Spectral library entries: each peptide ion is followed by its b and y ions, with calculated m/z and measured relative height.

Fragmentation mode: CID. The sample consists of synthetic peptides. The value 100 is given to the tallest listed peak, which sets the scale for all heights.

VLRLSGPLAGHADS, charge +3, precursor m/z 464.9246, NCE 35
185.13: 6.0 (b3²⁺)
213.16: 4.0 (b2)
221.08: 2.0 (y2)
241.68: 2.0 (b4²⁺)
279.12: 11.0 (y6²⁺)
285.19: 2.0 (b5²⁺)
292.11: 2.0 (y3)
313.70: 2.0 (b6²⁺)
362.23: 69.0 (b7²⁺)
369.26: 7.0 (b3)
384.19: 31.0 (y8²⁺)
412.70: 22.0 (y9²⁺)
418.77: 68.0 (b8²⁺)
429.17: 4.0 (y4)
454.29: 42.0 (b9²⁺)
456.21: 8.0 (y10²⁺)
482.34: 3.0 (b4)
486.19: 69.0 (y5)
512.76: 2.0 (y11²⁺)
551.33: 8.0 (b11²⁺)
557.23: 100.0 (y6)
569.38: 11.0 (b5)
586.85: 8.0 (b12²⁺)
590.81: 33.0 (y12²⁺)
626.40: 42.0 (b6)
644.36: 45.0 (b13²⁺)
647.35: 10.0 (y13²⁺)
670.32: 26.0 (y7)
723.45: 6.0 (b7)
767.37: 2.0 (y8)
824.39: 4.0 (y9)
836.54: 7.0 (b8)

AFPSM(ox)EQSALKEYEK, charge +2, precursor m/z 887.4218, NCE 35
439.22: 3.0 (y3)
550.23: 3.0 (b5)
568.26: 5.0 (y4)
612.81: 1.0 (y10²⁺)
686.33: 2.0 (y11²⁺)
696.36: 7.0 (y5)
729.84: 2.0 (y12²⁺)
749.85: 2.0 (b13²⁺)
778.37: 100.0 (y13²⁺)
807.33: 2.0 (b7)
809.44: 5.0 (y6)
814.37: 5.0 (b14²⁺)
851.90: 11.0 (y14²⁺)
880.48: 2.0 (y7)
965.40: 2.0 (b9)
967.51: 6.0 (y8)
1078.49: 5.0 (b10)
1095.57: 4.0 (y9)
1206.58: 2.0 (b11)
1224.61: 4.0 (y10)
1335.62: 2.0 (b12)
1371.65: 1.0 (y11)
1458.68: 1.0 (y12)
1498.69: 3.0 (b13)
1555.73: 4.0 (y13)
1627.73: 3.0 (b14)

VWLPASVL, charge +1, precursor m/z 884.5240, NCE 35
318.20: 1.0 (y3)
399.24: 4.0 (b3)
486.29: 100.0 (y5)
567.33: 30.0 (b5)
599.38: 25.0 (y6)
654.36: 14.0 (b6)
753.43: 90.0 (b7)

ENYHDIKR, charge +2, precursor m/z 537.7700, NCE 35
175.12: 28.0 (y1)
244.09: 11.0 (b2)
266.17: 4.0 (y4²⁺)
303.21: 19.0 (y2)
334.70: 19.0 (y5²⁺)
407.16: 6.0 (b3)
416.30: 100.0 (y3)
473.25: 44.0 (y7²⁺)
531.32: 61.0 (y4)
544.22: 2.0 (b4)
659.24: 19.0 (b5)
668.38: 46.0 (y5)
772.33: 17.0 (b6)
831.45: 13.0 (y6)
900.42: 11.0 (b7)

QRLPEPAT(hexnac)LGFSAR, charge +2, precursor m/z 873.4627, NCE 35
285.17: 12.0 (b2)
333.19: 1.0 (y3)
398.25: 9.0 (b3)
480.26: 2.0 (y4)
495.30: 2.0 (b4)
537.28: 5.0 (y5)
624.35: 59.0 (b5)
626.31: 3.0 (y10²⁺)
650.36: 6.0 (y6)
674.84: 1.0 (y11²⁺)
750.89: 3.0 (b12²⁺)
786.41: 1.0 (b13²⁺)
792.44: 3.0 (b7)
809.43: 7.0 (y13²⁺)
954.49: 4.0 (y7)
1096.56: 1.0 (b8)
1122.58: 100.0 (y9)
1209.65: 3.0 (b9)
1251.62: 2.0 (y10)
1266.67: 1.0 (b10)
1348.67: 43.0 (y11)
1413.74: 2.0 (b11)
1461.76: 30.0 (y12)
1500.77: 2.0 (b12)
1571.81: 11.0 (b13)

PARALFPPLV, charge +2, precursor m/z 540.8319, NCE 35
328.22: 5.0 (y3)
377.22: 14.0 (b7²⁺)
425.28: 100.0 (y4)
482.29: 98.0 (b9²⁺)
509.32: 6.0 (b5)
572.34: 4.0 (y5)
656.39: 78.0 (b6)
753.44: 7.0 (b7)
963.58: 2.0 (b9)

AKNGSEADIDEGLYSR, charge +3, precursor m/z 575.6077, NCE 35
175.12: 3.0 (y1)
213.11: 1.0 (y3²⁺)
262.15: 22.0 (y2)
269.65: 8.0 (y4²⁺)
294.14: 1.0 (b6²⁺)
298.16: 2.0 (y5²⁺)
314.18: 6.0 (b3)
329.66: 2.0 (b7²⁺)
362.68: 5.0 (y6²⁺)
371.20: 3.0 (b4)
387.17: 14.0 (b8²⁺)
420.20: 12.0 (y7²⁺)
425.21: 94.0 (y3)
443.72: 45.0 (b9²⁺)
458.24: 4.0 (b5)
476.74: 14.0 (y8²⁺)
501.23: 53.0 (b10²⁺)
534.25: 8.0 (y9²⁺)
538.30: 36.0 (y4)
565.75: 96.0 (b11²⁺)
569.77: 3.0 (y10²⁺)
587.28: 5.0 (b6)
594.26: 25.0 (b12²⁺)
595.32: 87.0 (y5)
634.29: 4.0 (y11²⁺)
650.80: 100.0 (b13²⁺)
658.32: 13.0 (b7)
677.81: 3.0 (y12²⁺)
706.32: 9.0 (y13²⁺)
724.36: 33.0 (y6)
732.34: 45.0 (b14²⁺)
773.34: 42.0 (b8)
775.85: 12.0 (b15²⁺)
827.39: 1.0 (y15²⁺)
839.39: 57.0 (y7)
886.43: 15.0 (b9)
952.47: 3.0 (y8)
1001.45: 5.0 (b10)
1187.52: 3.0 (b12)

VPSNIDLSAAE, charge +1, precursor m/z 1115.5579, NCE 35
398.20: 1.0 (b4)
490.25: 2.0 (y5)
511.29: 21.0 (b5)
605.28: 7.0 (y6)
626.31: 41.0 (b6)
718.36: 2.0 (y7)
739.40: 41.0 (b7)
826.43: 20.0 (b8)
832.40: 2.0 (y8)
897.47: 65.0 (b9)
919.44: 2.0 (y9)
968.50: 100.0 (b10)
1016.49: 14.0 (y10)